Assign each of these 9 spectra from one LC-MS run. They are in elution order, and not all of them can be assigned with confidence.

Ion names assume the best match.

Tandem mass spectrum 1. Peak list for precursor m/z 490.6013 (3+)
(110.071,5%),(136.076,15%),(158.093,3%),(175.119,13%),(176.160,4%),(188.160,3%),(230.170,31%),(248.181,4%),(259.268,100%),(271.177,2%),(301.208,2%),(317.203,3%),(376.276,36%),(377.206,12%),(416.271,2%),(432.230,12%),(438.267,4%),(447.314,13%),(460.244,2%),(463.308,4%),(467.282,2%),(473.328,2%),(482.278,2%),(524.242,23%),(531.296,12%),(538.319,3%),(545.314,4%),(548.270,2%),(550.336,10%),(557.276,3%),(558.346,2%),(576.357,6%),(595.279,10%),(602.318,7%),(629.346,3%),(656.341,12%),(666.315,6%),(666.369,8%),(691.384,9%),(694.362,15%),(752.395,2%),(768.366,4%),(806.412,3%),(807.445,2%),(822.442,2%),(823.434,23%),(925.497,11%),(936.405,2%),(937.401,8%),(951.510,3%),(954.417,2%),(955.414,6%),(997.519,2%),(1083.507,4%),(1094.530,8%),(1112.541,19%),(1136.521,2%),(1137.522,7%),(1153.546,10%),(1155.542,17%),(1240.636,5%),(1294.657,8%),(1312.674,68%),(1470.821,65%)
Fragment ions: none
Proposed sequence: unknown

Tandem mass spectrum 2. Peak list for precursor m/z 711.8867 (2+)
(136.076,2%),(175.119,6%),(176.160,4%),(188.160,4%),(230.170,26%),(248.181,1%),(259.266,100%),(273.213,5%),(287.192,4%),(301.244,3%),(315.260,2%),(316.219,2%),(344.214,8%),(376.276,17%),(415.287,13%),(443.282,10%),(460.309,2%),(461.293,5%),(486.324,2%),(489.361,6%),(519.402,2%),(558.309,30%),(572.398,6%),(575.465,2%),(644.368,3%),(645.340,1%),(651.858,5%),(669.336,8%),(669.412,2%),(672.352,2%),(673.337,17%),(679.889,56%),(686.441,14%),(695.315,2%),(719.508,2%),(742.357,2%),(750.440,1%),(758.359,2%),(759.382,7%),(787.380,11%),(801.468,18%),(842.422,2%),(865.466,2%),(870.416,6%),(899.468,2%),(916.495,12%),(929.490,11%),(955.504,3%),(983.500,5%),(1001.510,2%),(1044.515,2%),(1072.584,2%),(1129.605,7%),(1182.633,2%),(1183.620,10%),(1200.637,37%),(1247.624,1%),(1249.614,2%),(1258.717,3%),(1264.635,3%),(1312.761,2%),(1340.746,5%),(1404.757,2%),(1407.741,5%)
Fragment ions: [(679.889, "parent-CH4SO++"), (558.309, "b4"), (230.170, "whole tag"), (801.468, "y5-CH4SO"), (673.337, "b5"), (376.276, "y1"), (686.441, "y4-CH4SO"), (415.287, "a3"), (916.495, "y6-CH4SO"), (787.380, "b6"), (443.282, "b3"), (344.214, "b2"), (759.382, "a6"), (572.398, "y3-CH4SO"), (489.361, "y2"), (870.416, "b7-CH4SO"), (983.500, "b8-CH4SO"), (287.192, "b1"), (1072.584, "y8-CH4SO"), (316.219, "a2"), (865.466, "y5"), (645.340, "a5"), (750.440, "y4")]
Proposed sequence: [+229.1629]-GGVN[+0.9840]DNM[+15.9949]IK[+229.1629] - 99%
Formula: C54[13C]8H105N13[15N]2O20S | Calculated mass: 1421.7590 Da | Cleavages seen: 8 of 8

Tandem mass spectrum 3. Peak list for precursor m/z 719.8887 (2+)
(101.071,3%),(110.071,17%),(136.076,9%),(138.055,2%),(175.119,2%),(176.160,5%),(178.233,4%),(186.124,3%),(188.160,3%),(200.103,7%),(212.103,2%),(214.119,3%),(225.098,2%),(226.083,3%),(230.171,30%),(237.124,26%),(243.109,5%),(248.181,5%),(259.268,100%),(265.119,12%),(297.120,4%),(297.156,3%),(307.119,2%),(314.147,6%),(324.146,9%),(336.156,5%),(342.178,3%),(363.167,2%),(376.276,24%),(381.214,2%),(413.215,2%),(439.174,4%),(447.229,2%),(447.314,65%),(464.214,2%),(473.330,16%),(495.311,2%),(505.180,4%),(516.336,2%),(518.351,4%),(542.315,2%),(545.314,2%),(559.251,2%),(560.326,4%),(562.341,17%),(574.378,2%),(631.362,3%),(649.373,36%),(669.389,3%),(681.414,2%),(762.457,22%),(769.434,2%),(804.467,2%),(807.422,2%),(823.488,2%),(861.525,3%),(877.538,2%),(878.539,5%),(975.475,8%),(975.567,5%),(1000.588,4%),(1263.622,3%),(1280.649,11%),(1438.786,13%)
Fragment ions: [(230.171, "whole tag"), (376.276, "y1"), (110.071, "H immonium"), (473.330, "y2"), (324.146, "b2"), (1000.588, "y7"), (439.174, "b3"), (574.378, "y3"), (804.467, "y5")]
Proposed sequence: WHDPVTETPK[+229.1629] - 65%

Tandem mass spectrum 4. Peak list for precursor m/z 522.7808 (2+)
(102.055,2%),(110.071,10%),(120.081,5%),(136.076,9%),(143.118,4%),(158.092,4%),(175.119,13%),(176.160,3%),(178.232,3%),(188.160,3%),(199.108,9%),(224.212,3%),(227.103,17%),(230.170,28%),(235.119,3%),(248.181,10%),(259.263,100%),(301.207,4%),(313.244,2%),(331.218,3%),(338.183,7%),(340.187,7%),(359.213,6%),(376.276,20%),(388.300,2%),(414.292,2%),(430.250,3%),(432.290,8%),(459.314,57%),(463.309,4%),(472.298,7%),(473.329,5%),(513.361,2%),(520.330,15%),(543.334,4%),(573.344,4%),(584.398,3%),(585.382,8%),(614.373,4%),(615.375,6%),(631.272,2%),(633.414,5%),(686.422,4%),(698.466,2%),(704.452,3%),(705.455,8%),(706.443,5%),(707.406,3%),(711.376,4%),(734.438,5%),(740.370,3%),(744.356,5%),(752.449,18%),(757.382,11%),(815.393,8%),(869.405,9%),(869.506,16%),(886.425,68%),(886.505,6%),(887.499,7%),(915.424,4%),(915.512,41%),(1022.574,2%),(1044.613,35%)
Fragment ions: [(230.170, "whole tag"), (136.076, "Y immonium"), (744.356, "y6"), (301.207, "b1"), (584.398, "b4"), (414.292, "b2"), (513.361, "b3"), (631.272, "y5")]
Proposed sequence: [+229.1629]-AIVAQYE + a sodium ion in place of a proton (+21.982 Da) (site open) - 25%

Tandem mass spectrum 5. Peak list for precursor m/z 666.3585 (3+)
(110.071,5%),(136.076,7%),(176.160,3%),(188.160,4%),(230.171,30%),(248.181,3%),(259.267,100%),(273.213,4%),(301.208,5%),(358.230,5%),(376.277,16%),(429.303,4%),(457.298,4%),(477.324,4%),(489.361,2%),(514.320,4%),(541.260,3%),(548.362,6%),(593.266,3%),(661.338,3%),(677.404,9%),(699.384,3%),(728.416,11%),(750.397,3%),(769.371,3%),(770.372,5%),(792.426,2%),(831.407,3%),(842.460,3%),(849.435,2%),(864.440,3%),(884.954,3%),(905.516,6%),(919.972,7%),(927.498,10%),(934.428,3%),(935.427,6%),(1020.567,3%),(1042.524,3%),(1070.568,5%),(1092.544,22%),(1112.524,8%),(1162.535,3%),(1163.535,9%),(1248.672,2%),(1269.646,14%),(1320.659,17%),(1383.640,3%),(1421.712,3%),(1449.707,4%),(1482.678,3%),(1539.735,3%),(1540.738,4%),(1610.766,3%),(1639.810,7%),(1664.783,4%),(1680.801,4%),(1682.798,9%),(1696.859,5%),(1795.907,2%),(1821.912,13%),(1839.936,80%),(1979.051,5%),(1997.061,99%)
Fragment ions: [(1997.061, "parent"), (230.171, "whole tag"), (1092.544, "b9"), (1320.659, "b11"), (376.277, "y1"), (1269.646, "y9"), (728.416, "b6"), (677.404, "y4"), (905.516, "y6"), (548.362, "y3"), (1696.859, "y14"), (301.208, "b1"), (358.230, "b2"), (1449.707, "b12"), (477.324, "y2"), (457.298, "b3"), (273.213, "a1"), (514.320, "b4"), (429.303, "a3"), (1042.524, "y7"), (842.460, "b7"), (1421.712, "a12"), (792.426, "y5")]
Proposed sequence: [+229.1629]-AGVGVDNIDIDEATK[+229.1629], carrying a sodium ion in place of a proton (+21.982 Da) at an undetermined site - 90%

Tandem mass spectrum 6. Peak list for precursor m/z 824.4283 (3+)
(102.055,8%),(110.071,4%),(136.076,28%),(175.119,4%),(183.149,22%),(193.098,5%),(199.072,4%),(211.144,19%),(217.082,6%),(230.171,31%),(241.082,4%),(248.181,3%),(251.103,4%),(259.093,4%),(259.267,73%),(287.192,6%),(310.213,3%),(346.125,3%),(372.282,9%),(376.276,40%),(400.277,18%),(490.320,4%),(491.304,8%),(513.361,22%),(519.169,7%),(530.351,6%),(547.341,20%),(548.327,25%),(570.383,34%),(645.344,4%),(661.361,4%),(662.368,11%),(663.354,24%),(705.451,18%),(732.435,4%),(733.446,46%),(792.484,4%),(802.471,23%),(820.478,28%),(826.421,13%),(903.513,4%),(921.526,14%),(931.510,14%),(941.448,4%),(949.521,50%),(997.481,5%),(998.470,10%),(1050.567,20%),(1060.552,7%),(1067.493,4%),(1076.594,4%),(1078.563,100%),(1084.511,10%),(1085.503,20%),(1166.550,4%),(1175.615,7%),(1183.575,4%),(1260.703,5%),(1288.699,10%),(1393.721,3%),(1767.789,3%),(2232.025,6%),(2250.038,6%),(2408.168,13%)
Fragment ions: [(1078.563, "b8"), (949.521, "b7"), (733.446, "b5"), (376.276, "y1"), (570.383, "b4"), (230.171, "whole tag"), (820.478, "b6"), (136.076, "Y immonium"), (548.327, "y3"), (802.471, "b6-H2O"), (183.149, "int. PL-CO"), (513.361, "b3"), (1050.567, "a8"), (211.144, "int. PL"), (400.277, "b2"), (705.451, "a5"), (931.510, "b7-H2O"), (921.526, "a7"), (662.368, "y4"), (1288.699, "b10"), (1084.511, "y8"), (372.282, "a2"), (102.055, "E immonium"), (491.304, "y2"), (1060.552, "b8-H2O"), (1175.615, "b9"), (287.192, "b1"), (217.082, "int. SE"), (997.481, "y7"), (1260.703, "a10"), (1166.550, "y9-NH3"), (645.344, "y4-NH3"), (1183.575, "y9"), (199.072, "int. SE-H2O"), (792.484, "a6"), (259.093, "int. EE"), (251.103, "int. YS"), (1067.493, "y8-NH3"), (241.082, "int. EE-H2O"), (1393.721, "y11"), (310.213, "int. PLV"), (346.125, "int. SEE")]
Proposed sequence: [+229.1629]-GILGYSEEPLVSGDYNGN[+0.9840]K[+229.1629] - 65% / [+229.1629]-GILGYSEEPLVSGDYN[+0.9840]GNK[+229.1629] - 35%
The peaks do not settle the modification site.

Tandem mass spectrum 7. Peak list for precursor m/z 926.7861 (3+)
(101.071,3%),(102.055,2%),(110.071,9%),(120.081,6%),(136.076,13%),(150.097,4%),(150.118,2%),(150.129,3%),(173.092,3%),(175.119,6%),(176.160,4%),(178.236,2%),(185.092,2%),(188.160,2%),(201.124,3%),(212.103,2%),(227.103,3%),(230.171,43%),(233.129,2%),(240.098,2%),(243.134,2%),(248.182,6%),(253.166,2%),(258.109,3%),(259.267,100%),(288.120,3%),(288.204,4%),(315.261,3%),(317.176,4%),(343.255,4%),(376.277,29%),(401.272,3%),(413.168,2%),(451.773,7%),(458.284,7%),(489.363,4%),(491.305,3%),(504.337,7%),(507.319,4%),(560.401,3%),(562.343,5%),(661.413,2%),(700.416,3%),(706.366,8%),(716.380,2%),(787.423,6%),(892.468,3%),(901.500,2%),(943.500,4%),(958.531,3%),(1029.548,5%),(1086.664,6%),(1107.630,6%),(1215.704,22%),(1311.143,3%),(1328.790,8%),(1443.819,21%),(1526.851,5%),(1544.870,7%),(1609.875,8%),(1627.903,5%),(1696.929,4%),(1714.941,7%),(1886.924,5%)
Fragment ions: [(230.171, "whole tag"), (376.277, "y1"), (706.366, "b4"), (787.423, "b5-H2O"), (120.081, "F immonium"), (491.305, "y2"), (101.071, "Q immonium"), (892.468, "b6"), (102.055, "E immonium")]
Proposed sequence: [+229.1629]-EFAEVSGNLPDEQEMSFFDK[+229.1629] isolated at M+1 - 55%

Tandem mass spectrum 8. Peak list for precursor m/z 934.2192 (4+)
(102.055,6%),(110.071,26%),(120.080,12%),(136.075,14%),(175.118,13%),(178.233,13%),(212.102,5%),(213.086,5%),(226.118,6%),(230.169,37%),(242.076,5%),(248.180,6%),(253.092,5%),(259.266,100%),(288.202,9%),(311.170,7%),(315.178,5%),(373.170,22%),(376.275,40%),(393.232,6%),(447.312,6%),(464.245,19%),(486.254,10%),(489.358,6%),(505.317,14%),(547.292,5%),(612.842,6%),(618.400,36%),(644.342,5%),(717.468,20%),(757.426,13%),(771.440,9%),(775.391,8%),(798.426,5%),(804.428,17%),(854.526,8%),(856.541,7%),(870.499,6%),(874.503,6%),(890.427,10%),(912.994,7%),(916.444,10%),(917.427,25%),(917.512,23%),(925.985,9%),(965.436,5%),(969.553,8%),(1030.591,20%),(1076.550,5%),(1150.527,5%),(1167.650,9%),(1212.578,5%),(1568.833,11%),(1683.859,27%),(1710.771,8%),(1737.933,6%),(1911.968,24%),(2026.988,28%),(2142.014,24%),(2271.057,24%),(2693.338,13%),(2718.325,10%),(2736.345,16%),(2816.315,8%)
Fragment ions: [(376.275, "y1"), (230.169, "whole tag"), (618.400, "y3"), (2026.988, "b13"), (1683.859, "b10"), (110.071, "H immonium"), (1911.968, "b12"), (717.468, "y4"), (505.317, "y2"), (136.075, "Y immonium"), (120.080, "F immonium"), (1568.833, "b9"), (969.553, "y6"), (854.526, "y5"), (393.232, "b1"), (102.055, "E immonium"), (965.436, "b6")]
Proposed sequence: [+229.1629]-YANEEEFVK[+229.1629]DLDDNEM[+15.9949]SFLN[+0.9840]HVLEK[+229.1629] isolated at M+1 - 65% / [+229.1629]-YANEEEFVK[+229.1629]DLDDN[+0.9840]EM[+15.9949]SFLN[+0.9840]HVLEK[+229.1629] - 15%
The extra dalton could be deamidation or an isotope peak.

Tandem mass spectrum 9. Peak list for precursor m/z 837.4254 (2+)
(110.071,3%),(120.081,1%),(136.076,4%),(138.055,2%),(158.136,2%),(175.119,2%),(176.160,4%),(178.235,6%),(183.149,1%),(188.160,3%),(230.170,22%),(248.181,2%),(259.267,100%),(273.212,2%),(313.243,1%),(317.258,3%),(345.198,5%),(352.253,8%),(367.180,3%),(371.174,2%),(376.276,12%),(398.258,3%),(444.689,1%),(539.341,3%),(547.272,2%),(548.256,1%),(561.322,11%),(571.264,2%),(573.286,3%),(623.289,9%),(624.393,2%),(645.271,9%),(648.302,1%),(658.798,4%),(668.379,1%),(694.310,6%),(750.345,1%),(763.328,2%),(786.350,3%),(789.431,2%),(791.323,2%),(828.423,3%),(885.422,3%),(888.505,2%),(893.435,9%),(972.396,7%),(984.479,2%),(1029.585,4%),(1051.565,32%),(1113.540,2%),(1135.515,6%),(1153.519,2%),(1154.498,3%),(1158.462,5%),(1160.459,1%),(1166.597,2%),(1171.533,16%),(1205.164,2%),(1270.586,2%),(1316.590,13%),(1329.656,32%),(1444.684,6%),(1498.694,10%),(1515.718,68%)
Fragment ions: [(1051.565, "y6"), (1329.656, "y8"), (230.170, "whole tag"), (376.276, "y1"), (623.289, "b3"), (1135.515, "b7"), (345.198, "b1"), (136.076, "Y immonium"), (828.423, "parent-H2O++"), (539.341, "y2"), (786.350, "b4"), (885.422, "b5"), (1166.597, "y7"), (888.505, "y5"), (789.431, "y4")]
Proposed sequence: [+229.1629]-DYDYVVEYK[+229.1629] plus a sodium ion in place of a proton (+21.982 Da), site not determined - 90%

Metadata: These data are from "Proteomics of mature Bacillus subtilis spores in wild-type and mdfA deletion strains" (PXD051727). The biological material was derived from Bacillus subtilis PY79. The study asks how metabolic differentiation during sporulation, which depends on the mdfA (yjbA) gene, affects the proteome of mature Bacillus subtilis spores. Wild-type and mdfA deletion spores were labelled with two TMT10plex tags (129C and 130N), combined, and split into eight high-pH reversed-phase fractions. The sample: strain: PY79; material: mature spores; extract: high pH reversed-phase peptide fraction; fraction: 2. The enzyme used for digestion was trypsin. The experiment used Orbitrap Fusion as its mass spectrometer.